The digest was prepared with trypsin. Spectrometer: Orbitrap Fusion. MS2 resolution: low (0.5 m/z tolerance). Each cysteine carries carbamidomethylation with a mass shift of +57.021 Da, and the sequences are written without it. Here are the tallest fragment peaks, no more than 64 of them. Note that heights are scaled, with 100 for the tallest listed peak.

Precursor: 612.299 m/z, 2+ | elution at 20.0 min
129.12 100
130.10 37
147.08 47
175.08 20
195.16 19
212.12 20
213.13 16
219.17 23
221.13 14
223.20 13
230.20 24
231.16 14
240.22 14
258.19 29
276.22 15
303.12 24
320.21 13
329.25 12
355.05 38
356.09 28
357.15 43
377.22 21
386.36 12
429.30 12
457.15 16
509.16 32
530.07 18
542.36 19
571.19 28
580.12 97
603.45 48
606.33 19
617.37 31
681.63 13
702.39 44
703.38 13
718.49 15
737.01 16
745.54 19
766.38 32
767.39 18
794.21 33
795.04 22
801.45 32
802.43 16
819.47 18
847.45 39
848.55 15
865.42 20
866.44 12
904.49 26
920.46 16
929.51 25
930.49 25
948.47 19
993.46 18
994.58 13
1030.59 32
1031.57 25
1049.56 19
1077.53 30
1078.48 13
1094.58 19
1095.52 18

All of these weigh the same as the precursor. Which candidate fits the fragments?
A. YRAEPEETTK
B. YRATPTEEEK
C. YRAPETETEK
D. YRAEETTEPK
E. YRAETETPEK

C
b and y ions matched to peaks: 5 for A, 7 for B, 10 for C, 4 for D and 7 for E.

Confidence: very strong
Fragment ions:
129.12  y1-18
147.08  y1
258.19  y2-18
276.22  y2
303.12  b2-17
320.21  b2
377.22  y3
603.45  p-18^2
617.37  b5
718.49  b6
819.47  a7
847.45  b7
848.55  b7+i
904.49  y8
920.46  a8
930.49  b8-18
948.47  b8
1049.56  a9
1077.53  b9
1078.48  b9+i